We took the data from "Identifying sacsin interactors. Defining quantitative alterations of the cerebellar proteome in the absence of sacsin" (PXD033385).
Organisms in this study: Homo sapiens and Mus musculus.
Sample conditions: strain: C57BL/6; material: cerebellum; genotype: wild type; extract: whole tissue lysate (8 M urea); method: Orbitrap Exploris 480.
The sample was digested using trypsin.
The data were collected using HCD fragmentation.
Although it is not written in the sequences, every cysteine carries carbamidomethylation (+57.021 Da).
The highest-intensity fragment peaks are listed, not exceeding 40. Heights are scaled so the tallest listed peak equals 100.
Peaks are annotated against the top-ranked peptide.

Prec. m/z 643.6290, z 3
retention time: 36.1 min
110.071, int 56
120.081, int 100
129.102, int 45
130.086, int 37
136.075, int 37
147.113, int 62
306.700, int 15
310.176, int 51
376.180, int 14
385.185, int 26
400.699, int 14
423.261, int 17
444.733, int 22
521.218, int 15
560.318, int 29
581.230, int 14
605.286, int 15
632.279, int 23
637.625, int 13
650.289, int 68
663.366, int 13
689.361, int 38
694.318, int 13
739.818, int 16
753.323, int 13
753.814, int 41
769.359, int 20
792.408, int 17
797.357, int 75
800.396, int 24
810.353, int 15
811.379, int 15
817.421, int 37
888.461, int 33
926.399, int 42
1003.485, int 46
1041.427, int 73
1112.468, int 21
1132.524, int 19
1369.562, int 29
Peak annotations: 110.07 imm(H); 120.08 imm(F); 129.10 y1-H2O; 130.09 y1-NH3; 136.08 imm(Y); 147.11 y1; 310.18 y2; 400.70 y6-NH3²⁺; 423.26 y3; 444.73 y7²⁺; 521.22 b9²⁺; 560.32 y4; 605.29 y15³⁺; 632.28 b6-H2O; 637.63 p-H2O³⁺; 650.29 b6; 689.36 y5; 753.81 b13²⁺; 769.36 a7; 797.36 b7; 800.40 y6-NH3; 810.35 b14²⁺; 817.42 y6; 888.46 y7; 926.40 b8; 1003.49 y8; 1041.43 b9; 1112.47 b10; 1132.52 y9; 1369.56 b12
Sequences that fit:
  DGGRYTFEDAQEHIYK (99%)
Share of listed intensity explained: 88%
Order taken from the database: G2-T6